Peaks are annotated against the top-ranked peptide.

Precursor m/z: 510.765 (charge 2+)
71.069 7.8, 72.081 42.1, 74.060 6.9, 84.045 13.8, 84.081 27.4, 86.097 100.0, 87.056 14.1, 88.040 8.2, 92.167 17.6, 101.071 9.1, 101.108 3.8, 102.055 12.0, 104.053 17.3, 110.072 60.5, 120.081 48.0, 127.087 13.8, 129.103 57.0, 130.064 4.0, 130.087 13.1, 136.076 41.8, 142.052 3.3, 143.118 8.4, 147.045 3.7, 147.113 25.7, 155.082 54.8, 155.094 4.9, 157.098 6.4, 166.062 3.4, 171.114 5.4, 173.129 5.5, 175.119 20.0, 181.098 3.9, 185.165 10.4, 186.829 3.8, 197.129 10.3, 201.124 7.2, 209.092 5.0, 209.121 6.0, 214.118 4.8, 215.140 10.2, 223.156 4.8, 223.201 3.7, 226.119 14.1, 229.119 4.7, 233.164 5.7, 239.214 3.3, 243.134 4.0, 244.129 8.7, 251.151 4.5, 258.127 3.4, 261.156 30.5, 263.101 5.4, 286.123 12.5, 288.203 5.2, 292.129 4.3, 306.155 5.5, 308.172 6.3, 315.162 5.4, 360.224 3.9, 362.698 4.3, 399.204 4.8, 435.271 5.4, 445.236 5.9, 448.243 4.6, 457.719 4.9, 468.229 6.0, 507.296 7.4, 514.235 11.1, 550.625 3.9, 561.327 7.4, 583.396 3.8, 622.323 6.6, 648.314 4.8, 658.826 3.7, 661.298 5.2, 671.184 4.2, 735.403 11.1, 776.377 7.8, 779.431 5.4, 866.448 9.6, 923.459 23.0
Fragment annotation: 147.113 = y1 +K | 261.156 = y2 +N | 360.224 = y3 +V | 507.296 = y4 +F | 622.323 = y5 +D | 735.403 = y6 +L | 866.448 = y7 +M | 923.459 = y8 +G | 155.082 = b2 +PG | 286.123 = b3 +M | 399.204 = b4 +L | 514.235 = b5 +D | 661.298 = b6 +F | 129.103 = y1-H2O | 130.087 = y1-NH3 | 244.129 = y2-NH3 | 127.087 = a2 | 258.127 = a3 | 201.124 = int LD-CO | 214.118 = int VN | 229.119 = int LD | 263.101 = int DF | 72.081 = V immonium | 84.081 = K-NH3 immonium | 86.097 = L/I immonium | 87.056 = N immonium | 88.040 = D immonium | 101.108 = K immonium | 104.053 = M immonium | 120.081 = F immonium
Peptide: PGMLDFVNK
Chance of being right: 99%
Alternative assignments: none
Mods: none; Theoretical neutral mass: 1019.5110 Da; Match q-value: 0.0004; Protein: Enoyl-CoA delta isomerase 2 (Eci2, Q9WUR2); Position in protein: 80-88; Protein's organism: Mus musculus; Precursor neutral mass: 1019.515 Da

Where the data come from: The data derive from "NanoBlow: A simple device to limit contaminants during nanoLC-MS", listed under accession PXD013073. Sample organism: Mus musculus. Recorded for this sample: material: brain tryptic digest; dose: 100 ng peptide injected. The proteins underwent trypsin digestion. Fragmentation by HCD; spectra measured on Q Exactive.